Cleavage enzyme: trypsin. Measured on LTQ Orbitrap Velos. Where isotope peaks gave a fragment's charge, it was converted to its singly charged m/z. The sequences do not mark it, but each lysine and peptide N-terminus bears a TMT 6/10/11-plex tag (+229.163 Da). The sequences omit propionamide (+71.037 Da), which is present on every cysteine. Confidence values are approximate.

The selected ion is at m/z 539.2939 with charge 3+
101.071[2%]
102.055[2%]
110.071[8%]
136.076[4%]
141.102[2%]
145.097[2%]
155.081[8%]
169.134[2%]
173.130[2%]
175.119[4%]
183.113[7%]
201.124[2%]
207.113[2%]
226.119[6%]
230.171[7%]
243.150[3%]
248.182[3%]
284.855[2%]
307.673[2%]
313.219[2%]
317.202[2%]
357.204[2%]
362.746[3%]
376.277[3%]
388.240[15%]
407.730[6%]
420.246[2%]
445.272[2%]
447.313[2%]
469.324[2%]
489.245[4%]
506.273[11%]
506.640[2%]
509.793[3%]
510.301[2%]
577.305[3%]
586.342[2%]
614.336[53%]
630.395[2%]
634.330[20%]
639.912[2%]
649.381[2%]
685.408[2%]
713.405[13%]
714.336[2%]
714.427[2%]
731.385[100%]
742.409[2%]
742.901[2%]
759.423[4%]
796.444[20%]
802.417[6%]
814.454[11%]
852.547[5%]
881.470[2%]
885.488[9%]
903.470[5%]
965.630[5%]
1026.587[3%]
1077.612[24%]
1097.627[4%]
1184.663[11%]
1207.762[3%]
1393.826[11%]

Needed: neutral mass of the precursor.
By the relation M = (m/z − 1.00728) × 3, M is 1614.860 Da.

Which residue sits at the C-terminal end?
R = arginine.

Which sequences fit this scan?
* SAPEVTAPGAPAYR	almost certain

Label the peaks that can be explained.
y1 +R (175.119) | y4 +PAY (506.273) | y5 +A (577.305) | y6 +G (634.330) | y7 +P (731.385) | y8 +A (802.417) | y9 +T (903.470) | b1 +S (317.202) | b2 +A (388.240) | b4 +PE (614.336) | b5 +V (713.405) | b6 +T (814.454) | b7 +A (885.488) | y4-NH3 (489.245) | b6-H2O (796.444) | a4 (586.342) | a5 (685.408) | internal-PG (155.081) | internal-VT-CO (173.130) | internal-VT-H2O (183.113) | internal-VT (201.124) | internal-APG (226.119) | imm E (102.055) | imm Y (136.076) | cleaved tag (230.171)

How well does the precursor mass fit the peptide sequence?
m/z (calc) = 539.2929; error = +1.9 ppm.

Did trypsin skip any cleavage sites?
Missed cleavages: none.